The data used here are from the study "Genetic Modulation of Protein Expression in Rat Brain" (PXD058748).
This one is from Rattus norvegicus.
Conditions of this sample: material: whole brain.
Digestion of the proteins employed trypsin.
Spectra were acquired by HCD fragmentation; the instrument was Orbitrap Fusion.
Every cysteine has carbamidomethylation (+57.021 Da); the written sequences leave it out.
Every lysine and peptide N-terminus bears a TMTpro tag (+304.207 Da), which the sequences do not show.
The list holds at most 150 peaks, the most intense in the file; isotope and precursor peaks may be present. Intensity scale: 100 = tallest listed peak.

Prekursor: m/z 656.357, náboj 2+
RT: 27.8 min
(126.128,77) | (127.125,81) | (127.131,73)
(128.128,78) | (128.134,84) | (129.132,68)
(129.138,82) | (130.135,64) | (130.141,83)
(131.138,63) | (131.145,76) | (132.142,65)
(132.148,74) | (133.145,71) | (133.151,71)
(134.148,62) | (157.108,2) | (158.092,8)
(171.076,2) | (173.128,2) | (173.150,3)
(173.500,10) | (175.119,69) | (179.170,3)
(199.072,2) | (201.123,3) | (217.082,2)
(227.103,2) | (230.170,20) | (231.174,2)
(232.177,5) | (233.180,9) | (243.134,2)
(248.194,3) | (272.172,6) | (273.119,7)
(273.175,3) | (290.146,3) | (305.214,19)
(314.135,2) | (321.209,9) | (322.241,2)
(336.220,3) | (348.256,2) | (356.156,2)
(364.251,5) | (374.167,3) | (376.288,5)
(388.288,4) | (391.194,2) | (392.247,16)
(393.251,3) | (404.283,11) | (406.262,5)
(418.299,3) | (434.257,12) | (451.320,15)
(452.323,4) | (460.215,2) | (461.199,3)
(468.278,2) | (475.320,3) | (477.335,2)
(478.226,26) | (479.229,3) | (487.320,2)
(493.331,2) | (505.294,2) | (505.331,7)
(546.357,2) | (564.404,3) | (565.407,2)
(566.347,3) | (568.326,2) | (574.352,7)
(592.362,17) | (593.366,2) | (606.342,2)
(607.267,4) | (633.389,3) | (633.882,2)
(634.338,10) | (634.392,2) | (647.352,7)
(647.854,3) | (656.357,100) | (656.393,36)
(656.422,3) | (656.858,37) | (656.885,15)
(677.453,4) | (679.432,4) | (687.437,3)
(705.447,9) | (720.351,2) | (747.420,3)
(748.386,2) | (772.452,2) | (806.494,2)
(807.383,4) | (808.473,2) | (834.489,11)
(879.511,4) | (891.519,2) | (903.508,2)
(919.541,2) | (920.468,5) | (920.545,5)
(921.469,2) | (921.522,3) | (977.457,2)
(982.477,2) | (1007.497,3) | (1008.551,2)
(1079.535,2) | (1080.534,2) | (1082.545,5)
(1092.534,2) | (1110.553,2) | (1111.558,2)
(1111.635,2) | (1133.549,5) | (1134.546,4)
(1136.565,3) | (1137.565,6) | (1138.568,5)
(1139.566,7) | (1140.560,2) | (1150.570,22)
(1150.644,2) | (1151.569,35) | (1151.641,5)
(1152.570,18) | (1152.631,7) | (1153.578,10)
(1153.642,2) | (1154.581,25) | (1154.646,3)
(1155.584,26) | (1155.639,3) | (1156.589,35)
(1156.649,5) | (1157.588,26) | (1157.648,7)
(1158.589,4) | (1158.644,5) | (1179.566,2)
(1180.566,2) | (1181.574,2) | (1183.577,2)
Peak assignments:
ion	m/z
reporter	126.128
reporter	127.125
reporter	127.131
reporter	128.128
reporter	128.134
reporter	129.132
reporter	129.138
reporter	130.135
reporter	130.141
reporter	131.138
reporter	131.145
reporter	132.142
reporter	132.148
reporter	133.145
reporter	133.151
reporter	134.148
y1-H2O	157.108
y1-NH3	158.092
y1	175.119
y2-NH3	273.119
y2	290.146
whole tag	305.214
a1	364.251
y3-NH3	374.167
y3	391.194
b1	392.247
b1 M+1	393.251
y4-H2O	460.215
y4-NH3	461.199
a2	477.335
y4	478.226
y4 M+1	479.229
b2-H2O	487.320
b2	505.331
b3-H2O	574.352
b3	592.362
b3 M+1	593.366
y5	607.267
p-H2O²⁺	647.352
p-H2O²⁺ M+1	647.854
p²⁺	656.357
p²⁺ M+1	656.858
a4	677.453
b4-H2O	687.437
b4	705.447
y6	720.351
a5	806.494
y7	807.383
b5	834.489
b6-H2O	903.508
y8	920.468
y8 M+1	921.469
b6	921.522
Sequences that fit:
  SLSLESTDR - 0.99
PTMs: only the fixed ones; Theoretical neutral mass: 1310.7002 Da; Bonds covered: 8 of 8; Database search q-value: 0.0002; Source protein: Serine/threonine-protein kinase MRCK alpha (Cdc42bpa, O54874); Location: 1719-1727; Taxon: Rattus norvegicus; Neutral mass: 1310.699 Da